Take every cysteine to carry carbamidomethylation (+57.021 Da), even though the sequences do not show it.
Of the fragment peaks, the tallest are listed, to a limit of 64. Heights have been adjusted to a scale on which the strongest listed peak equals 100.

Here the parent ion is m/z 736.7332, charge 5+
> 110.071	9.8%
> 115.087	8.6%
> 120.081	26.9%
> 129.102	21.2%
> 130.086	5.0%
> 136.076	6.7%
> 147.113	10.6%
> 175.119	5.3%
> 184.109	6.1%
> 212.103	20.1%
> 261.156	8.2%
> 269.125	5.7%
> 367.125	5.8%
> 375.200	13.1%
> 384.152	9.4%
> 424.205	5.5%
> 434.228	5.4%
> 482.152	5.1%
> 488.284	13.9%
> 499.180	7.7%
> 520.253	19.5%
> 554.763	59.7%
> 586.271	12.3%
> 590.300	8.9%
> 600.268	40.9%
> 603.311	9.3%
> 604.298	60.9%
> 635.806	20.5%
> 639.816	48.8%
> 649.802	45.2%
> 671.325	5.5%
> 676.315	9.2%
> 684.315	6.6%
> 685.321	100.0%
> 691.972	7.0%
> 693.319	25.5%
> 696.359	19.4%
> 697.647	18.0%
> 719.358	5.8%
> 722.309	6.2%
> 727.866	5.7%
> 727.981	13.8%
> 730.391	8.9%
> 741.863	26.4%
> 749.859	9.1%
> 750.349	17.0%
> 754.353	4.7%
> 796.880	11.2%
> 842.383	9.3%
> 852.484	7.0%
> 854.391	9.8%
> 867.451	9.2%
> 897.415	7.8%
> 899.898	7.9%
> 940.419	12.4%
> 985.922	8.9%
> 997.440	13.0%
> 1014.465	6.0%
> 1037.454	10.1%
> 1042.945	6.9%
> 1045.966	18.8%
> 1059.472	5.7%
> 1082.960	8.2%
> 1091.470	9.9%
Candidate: ERFPSLHGDCVALPNGDDGECRGNLFM[+31.9898]DINNK, 35%
Peaks accounted for:
147.11,y1
261.16,y2
375.20,y3
488.28,y4
603.31,y5
730.39,b6
867.45,b7
434.23,b7^2
520.25,b9^2
600.27,b10^2
649.80,b11^2
685.32,b12^2
741.86,b13^2
129.10,y1-18
130.09,y1-17
269.13,b2-17
676.32,b12-18^2
384.15,int. PNGD
499.18,int. PNGDD
110.07,H immonium
120.08,F immonium

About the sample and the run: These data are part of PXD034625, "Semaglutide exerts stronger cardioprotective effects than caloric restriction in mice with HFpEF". This sample is of Mus musculus origin. Sample conditions: material: blood plasma. Protease used: trypsin. Ions fragmented via HCD.